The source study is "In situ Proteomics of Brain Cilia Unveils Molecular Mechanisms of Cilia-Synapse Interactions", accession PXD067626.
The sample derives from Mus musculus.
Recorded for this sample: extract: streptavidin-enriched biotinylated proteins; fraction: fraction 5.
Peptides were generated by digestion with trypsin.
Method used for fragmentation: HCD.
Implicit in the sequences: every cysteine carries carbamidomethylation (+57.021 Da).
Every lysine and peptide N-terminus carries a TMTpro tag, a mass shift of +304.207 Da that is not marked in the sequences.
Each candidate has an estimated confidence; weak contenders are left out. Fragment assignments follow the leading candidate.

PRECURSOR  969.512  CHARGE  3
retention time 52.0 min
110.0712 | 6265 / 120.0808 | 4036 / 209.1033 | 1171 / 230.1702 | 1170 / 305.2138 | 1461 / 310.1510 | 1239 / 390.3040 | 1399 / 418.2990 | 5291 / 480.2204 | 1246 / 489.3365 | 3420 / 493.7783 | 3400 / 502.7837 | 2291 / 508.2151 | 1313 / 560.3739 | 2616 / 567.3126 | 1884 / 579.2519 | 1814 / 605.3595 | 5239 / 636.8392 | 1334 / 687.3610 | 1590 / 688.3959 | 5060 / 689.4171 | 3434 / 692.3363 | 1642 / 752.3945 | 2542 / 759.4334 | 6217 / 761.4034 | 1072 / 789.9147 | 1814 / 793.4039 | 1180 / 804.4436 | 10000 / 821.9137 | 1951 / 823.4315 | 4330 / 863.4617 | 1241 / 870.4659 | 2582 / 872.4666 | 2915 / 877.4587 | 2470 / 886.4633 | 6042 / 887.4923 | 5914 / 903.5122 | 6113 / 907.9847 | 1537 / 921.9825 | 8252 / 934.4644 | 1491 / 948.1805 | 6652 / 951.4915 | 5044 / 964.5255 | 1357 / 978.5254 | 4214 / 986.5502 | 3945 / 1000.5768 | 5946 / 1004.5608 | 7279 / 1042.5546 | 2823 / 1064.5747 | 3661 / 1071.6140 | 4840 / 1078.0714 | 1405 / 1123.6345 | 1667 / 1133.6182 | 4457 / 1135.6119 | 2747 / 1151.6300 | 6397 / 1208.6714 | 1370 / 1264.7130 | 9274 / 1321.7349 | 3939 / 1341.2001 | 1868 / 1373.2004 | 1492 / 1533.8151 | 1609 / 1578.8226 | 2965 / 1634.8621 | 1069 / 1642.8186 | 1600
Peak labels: 605.3595 is y3+; 752.3945 is y4+; 823.4315 is y5+; 951.4915 is y6+; 1064.5747 is y7+; 1135.6119 is y8+; 636.8392 is y9++; 687.3610 is y10++; 793.4039 is y12++; 1642.8186 is y13+; 821.9137 is y13++; 418.2990 is b1+; 489.3365 is b2+; 560.3739 is b3+; 689.4171 is b4+; 804.4436 is b5+; 903.5122 is b6+; 1004.5608 is b7+; 1151.6300 is b8+; 1264.7130 is b9+; 1321.7349 is b10+; 1533.8151 is b12+; 1634.8621 is b13+; 886.4633 is b14++; 921.9825 is b15++; 978.5254 is b16++; 1042.5546 is b17++; 1078.0714 is b18++; 688.3959 is y4-CH4SO+; 759.4334 is y5-CH4SO+; 887.4923 is y6-CH4SO+; 934.4644 is y6-NH3+; 1000.5768 is y7-CH4SO+; 1071.6140 is y8-CH4SO+; 1208.6714 is y9-CH4SO+; 761.4034 is y12-CH4SO++; 1578.8226 is y13-CH4SO+; 789.9147 is y13-CH4SO++; 986.5502 is b7-H2O+; 1133.6182 is b8-H2O+; 877.4587 is b14-H2O++; 390.3040 is a1+; 1123.6345 is a8+; 948.1805 is p-CH4SO+++; 209.1033 is int. HA; 310.1510 is int. THA; 110.0712 is immonium H; 120.0808 is immonium F; 305.2138 is intact tag
Likeliest peptide: LAAEDVTFIGPDTHAIQAM(ox)GD(-h2o)K (90%)
Modifications: oxidation on M19 and dehydration on D21; Bonds covered: 18 of 21; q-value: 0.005; Taxon: Mus musculus; Stretches of unproven order: P11-D12, G20-K22